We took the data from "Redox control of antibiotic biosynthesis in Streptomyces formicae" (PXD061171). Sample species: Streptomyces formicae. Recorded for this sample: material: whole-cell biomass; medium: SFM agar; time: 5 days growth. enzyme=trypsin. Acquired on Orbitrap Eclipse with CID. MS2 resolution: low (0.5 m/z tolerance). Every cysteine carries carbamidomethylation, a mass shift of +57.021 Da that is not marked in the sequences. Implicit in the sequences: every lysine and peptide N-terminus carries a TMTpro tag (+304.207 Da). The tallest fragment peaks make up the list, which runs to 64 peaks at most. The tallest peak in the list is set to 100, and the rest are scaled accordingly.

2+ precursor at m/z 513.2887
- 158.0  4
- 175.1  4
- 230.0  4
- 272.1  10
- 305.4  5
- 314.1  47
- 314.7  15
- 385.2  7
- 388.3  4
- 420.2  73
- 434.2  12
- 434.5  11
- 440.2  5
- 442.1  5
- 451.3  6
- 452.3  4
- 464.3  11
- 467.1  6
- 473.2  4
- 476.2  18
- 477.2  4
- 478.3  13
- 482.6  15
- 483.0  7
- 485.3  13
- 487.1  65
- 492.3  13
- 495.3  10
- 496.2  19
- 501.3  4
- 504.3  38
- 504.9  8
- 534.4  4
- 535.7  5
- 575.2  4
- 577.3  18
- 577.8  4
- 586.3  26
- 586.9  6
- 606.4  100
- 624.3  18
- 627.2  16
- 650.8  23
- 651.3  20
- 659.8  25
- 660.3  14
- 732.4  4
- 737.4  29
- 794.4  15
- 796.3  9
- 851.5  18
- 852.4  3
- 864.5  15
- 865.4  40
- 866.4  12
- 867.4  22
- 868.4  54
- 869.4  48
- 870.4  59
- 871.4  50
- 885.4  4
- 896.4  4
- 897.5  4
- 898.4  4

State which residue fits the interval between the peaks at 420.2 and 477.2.
Taking the difference yields 57.0, in agreement with glycine (G), residue mass 57.0.

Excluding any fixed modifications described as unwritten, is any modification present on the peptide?
No.

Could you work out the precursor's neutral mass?
Using (m/z − 1.00728) × 2, the mass is 1024.563 Da.

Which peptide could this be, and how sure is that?
DGFLGGR
ID confidence: 0.99
Not ruled out: none close

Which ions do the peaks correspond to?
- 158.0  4 y1-NH3
- 175.1  4 y1
- 230.0  4 ?
- 272.1  10 y3-NH3
- 305.4  5 ?
- 314.1  47 ?
- 314.7  15 ?
- 385.2  7 y4-NH3
- 388.3  4 ?
- 420.2  73 b1
- 434.2  12 ?
- 434.5  11 ?
- 440.2  5 ?
- 442.1  5 ?
- 451.3  6 ?
- 452.3  4 ?
- 464.3  11 ?
- 467.1  6 ?
- 473.2  4 ?
- 476.2  18 ?
- 477.2  4 b2
- 478.3  13 ?
- 482.6  15 ?
- 483.0  7 ?
- 485.3  13 ?
- 487.1  65 ?
- 492.3  13 ?
- 495.3  10 ?
- 496.2  19 ?
- 501.3  4 ?
- 504.3  38 parent-H2O++
- 504.9  8 ?
- 534.4  4 ?
- 535.7  5 ?
- 575.2  4 ?
- 577.3  18 ?
- 577.8  4 ?
- 586.3  26 ?
- 586.9  6 ?
- 606.4  100 y6
- 624.3  18 b3
- 627.2  16 ?
- 650.8  23 ?
- 651.3  20 ?
- 659.8  25 ?
- 660.3  14 ?
- 732.4  4 ?
- 737.4  29 b4
- 794.4  15 b5
- 796.3  9 ?
- 851.5  18 b6
- 852.4  3 b6 isotope
- 864.5  15 ?
- 865.4  40 ?
- 866.4  12 ?
- 867.4  22 ?
- 868.4  54 ?
- 869.4  48 ?
- 870.4  59 ?
- 871.4  50 ?
- 885.4  4 ?
- 896.4  4 ?
- 897.5  4 ?
- 898.4  4 ?